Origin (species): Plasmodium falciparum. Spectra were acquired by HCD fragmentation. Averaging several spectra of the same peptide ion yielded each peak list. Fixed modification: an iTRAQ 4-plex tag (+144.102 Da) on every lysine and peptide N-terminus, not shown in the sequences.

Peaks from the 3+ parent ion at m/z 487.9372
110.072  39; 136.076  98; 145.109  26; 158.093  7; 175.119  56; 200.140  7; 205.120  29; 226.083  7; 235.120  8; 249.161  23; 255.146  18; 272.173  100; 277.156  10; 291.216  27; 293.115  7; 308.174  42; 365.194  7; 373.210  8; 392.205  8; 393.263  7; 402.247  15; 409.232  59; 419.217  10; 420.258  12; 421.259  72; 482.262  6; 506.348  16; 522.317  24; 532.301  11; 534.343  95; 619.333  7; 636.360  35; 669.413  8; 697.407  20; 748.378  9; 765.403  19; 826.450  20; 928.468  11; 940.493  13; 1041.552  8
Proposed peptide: YILYENIHPR
Estimated probability: 0.99
Modifications: only the fixed ones; Cleavages seen: 9 of 9; Stretches of unproven order: none
Ions assigned:
175.119	y1
272.173	y2
409.232	y3
205.120	y3^2
522.317	y4
636.360	y5
765.403	y6
928.468	y7
1041.552	y8
308.174	b1
421.259	b2
534.343	b3
697.407	b4
826.450	b5
940.493	b6
158.093	y1-NH3
255.146	y2-NH3
392.205	y3-NH3
619.333	y5-NH3
748.378	y6-NH3
393.263	a2
506.348	a3
669.413	a4
482.262	p-NH3^3
235.120	int. HP
249.161	int. LY-CO
277.156	int. LY
293.115	int. YE
365.194	int. NIH
110.072	immonium H
136.076	immonium Y
145.109	intact tag